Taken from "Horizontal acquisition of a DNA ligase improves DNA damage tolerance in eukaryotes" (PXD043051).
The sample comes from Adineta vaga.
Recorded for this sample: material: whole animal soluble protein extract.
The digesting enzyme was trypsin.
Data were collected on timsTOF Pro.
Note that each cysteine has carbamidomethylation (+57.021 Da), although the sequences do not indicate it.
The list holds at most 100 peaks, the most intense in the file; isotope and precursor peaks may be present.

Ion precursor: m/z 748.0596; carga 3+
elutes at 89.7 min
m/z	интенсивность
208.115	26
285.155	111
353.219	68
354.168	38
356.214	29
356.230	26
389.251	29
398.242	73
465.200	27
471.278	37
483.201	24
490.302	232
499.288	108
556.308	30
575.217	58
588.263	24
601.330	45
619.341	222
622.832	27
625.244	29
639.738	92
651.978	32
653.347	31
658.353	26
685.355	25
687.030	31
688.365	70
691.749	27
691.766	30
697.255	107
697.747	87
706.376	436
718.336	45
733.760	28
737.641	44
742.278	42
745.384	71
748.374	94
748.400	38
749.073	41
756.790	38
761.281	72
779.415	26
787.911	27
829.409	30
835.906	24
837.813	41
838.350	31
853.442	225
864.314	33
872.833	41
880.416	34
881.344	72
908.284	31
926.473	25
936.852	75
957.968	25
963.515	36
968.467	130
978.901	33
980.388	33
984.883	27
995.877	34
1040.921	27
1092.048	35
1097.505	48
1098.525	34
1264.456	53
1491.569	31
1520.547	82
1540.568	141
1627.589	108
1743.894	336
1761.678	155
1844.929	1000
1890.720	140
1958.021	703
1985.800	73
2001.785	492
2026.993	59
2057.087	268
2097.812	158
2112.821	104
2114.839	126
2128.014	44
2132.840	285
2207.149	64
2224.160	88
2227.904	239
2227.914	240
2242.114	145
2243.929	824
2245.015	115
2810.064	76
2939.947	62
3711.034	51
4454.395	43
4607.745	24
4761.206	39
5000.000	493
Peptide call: ANVITGELEELRTALEQAER
Confidence in the match: probable, 90%
Alternatives: none
Modified residues: none
Precursor error: -1.4 ppm
Intensity explained: 26%
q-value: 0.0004
Measured neutral mass: 2241.157 Da
Order not shown by the fragments: A1-N2, L8-E9, E10-A14, L15-R20
What each peak is: 745.384 is y6, 658.353 is y11++, 779.415 is y13++, 1743.894 is y15, 1844.929 is y16, 1958.021 is y17, 653.347 is y17+++, 2057.087 is y18, 285.155 is b3, 398.242 is b4, 499.288 is b5, 556.308 is b6, 685.355 is b7